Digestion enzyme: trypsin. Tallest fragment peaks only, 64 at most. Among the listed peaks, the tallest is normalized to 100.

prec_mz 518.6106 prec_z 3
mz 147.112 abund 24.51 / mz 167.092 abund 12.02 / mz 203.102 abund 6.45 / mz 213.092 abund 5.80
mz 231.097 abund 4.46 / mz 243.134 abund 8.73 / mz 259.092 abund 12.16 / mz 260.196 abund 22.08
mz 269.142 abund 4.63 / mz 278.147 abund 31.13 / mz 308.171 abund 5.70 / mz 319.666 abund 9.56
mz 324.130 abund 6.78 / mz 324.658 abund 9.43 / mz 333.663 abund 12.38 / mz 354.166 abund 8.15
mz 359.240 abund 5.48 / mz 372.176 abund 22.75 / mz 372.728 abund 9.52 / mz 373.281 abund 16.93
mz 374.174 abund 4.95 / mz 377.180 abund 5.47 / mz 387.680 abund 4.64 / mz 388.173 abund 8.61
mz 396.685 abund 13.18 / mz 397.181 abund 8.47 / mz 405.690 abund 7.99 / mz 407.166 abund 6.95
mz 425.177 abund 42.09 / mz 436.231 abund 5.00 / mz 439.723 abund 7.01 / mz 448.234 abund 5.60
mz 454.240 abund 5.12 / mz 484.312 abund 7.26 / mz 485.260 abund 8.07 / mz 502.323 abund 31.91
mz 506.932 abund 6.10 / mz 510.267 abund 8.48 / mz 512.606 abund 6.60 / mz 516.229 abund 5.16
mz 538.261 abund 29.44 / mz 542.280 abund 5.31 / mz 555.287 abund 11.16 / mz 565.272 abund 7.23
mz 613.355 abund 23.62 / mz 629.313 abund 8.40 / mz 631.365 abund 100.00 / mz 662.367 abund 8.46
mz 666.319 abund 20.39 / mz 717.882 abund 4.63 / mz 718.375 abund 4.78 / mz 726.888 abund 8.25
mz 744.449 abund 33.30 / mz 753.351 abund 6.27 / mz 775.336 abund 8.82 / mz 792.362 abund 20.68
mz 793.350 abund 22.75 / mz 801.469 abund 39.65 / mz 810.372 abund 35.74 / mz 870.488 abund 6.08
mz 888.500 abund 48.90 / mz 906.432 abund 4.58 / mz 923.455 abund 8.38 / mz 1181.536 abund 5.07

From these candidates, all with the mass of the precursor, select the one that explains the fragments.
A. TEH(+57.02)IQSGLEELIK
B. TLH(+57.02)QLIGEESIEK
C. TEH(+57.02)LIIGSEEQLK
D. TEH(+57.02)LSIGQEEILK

A, peptide TEH(+57.02)IQSGLEELIK. The b and y ions that match come to 23 for A, 3 for B, 8 for C and 13 for D.

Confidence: 85%
Peaks accounted for:
y5 631.365
y8 888.500
b3 425.177
y7 801.469
b7 810.372
y6 744.449
y4 502.323
b4 538.261
y1 147.112
y5-H2O 613.355
int. LEE 372.176
b7-NH3 793.350
y2 260.196
b7-H2O 792.362
b5 666.319
y3 373.281
b7-H2O²⁺ 396.685
b5²⁺ 333.663
int. EE 259.092
y6²⁺ 372.728
b5-H2O²⁺ 324.658
int. LE 243.134
a4 510.267
a3 397.181
y11²⁺ 662.367
b8 923.455
y12²⁺ 726.888
int. LEE-H2O 354.166
int. LEEL 485.260
b7²⁺ 405.690
y4-H2O 484.312
int. EH(+57.02)IQ 565.272
b3-H2O 407.166
int. EH(+57.02) 324.130
precursor-H2O³⁺ 512.606
a2 203.102
b6 753.351
y8-H2O 870.488
b3²⁺ 213.092
int. H(+57.02)I 308.171
b6²⁺ 377.180
b10 1181.536
int. H(+57.02)IQ 436.231
y12-NH3²⁺ 718.375
y12-H2O²⁺ 717.882
b8-NH3 906.432
b2 231.097